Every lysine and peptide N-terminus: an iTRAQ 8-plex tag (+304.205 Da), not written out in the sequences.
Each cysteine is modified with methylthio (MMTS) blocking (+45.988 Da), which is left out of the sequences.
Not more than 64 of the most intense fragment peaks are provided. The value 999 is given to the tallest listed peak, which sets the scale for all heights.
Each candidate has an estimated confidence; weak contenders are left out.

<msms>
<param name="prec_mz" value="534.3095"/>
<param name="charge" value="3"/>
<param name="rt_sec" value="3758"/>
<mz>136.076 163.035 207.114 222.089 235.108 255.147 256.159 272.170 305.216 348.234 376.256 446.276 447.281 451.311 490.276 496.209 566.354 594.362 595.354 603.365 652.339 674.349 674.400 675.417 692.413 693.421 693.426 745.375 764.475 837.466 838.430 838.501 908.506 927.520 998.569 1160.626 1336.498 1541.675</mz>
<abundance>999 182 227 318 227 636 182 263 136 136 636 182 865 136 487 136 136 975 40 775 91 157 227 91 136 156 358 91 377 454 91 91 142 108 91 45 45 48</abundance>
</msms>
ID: AAFVAYALAFPR [99%]
Monoisotopic mass: 1599.9080 Da | Cleavages seen: 9 of 11 | Protein: Nicotinate phosphoribosyltransferase (NAPRT, Q6XQN6) | Position in protein: 270-281 | Stretches of unproven order: A9-F10, P11-R12
Annotated peaks: imm. Y = 136.08 | internal AY-CO = 207.11 | internal AY = 235.11 | y2-NH3 = 255.15 | y2 = 272.17 | intact tag = 305.22 | b1 = 376.26 | b2 = 447.28 | y4 = 490.28 | a3 = 566.35 | b3 = 594.36 | y5 = 603.37 | y6 = 674.40 | b4-H2O = 675.42 | b4 = 693.43 | b5 = 764.48 | y7 = 837.47 | y8 = 908.51 | b6 = 927.52 | b7 = 998.57

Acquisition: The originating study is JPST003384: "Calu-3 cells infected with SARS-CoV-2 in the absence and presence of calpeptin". The sample comes from Homo sapiens. Conditions of this sample: strain: Calu-3; material: cells. The enzyme used for digestion was trypsin. Instrument of acquisition: TripleTOF 5600.